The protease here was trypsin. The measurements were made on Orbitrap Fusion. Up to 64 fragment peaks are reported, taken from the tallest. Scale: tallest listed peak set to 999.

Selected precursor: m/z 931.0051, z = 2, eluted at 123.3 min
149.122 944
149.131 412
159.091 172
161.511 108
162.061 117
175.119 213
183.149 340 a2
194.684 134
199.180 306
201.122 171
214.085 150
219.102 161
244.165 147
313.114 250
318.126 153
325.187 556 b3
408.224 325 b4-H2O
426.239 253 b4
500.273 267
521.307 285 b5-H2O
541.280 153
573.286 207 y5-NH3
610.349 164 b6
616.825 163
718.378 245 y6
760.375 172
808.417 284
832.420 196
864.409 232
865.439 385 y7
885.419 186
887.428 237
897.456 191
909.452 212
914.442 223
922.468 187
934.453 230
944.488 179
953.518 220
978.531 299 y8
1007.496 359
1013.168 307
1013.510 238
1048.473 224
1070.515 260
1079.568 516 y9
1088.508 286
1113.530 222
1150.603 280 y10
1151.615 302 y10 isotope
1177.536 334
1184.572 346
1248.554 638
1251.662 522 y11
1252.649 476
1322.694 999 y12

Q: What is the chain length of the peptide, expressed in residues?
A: It has 17 residues.

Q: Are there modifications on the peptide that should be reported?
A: No modifications to list.

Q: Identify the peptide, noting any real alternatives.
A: PINTLATATLFQNTLDK (confidence 99%)

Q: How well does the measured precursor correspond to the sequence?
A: m/z (calc) = 931.0069; error = -2.0 ppm.